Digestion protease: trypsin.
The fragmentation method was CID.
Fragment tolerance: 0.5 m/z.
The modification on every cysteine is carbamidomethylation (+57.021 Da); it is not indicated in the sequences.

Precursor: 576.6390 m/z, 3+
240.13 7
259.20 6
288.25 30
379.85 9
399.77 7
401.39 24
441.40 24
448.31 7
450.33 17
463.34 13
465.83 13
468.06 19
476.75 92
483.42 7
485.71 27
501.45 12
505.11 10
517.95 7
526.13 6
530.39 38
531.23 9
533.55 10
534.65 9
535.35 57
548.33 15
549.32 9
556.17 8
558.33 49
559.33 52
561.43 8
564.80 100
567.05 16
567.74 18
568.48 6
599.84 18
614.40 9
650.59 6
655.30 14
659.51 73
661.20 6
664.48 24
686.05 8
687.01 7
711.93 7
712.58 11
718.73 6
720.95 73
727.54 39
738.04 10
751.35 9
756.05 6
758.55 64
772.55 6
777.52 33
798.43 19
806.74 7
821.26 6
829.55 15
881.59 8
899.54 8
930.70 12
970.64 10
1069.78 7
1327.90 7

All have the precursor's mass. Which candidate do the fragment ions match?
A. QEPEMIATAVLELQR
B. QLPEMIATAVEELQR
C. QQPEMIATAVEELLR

Answer: C
b and y ion matches: 1 for A, 2 for B and 18 for C.

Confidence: 0.99
Fragment ions: 288.25: y2, 401.39: y3, 530.39: y4, 659.51: y5, 758.55: y6, 379.85: y6^2, 829.55: y7, 930.70: y8, 465.83: y8^2, 501.45: y9^2, 483.42: b4, 798.43: b7, 399.77: b7^2, 899.54: b8, 450.33: b8^2, 970.64: b9, 485.71: b9^2, 1069.78: b10, 535.35: b10^2, 599.84: b11^2, 1327.90: b12, 664.48: b12^2, 720.95: b13^2, 777.52: b14^2, 240.13: b2-NH3, 441.40: b8-H2O^2, 476.75: b9-H2O^2, 655.30: b12-H2O^2, 711.93: b13-H2O^2, 614.40: b5 or y11-H2O^2, 727.54: b6 or y13-H2O^2, 531.23: y4 13C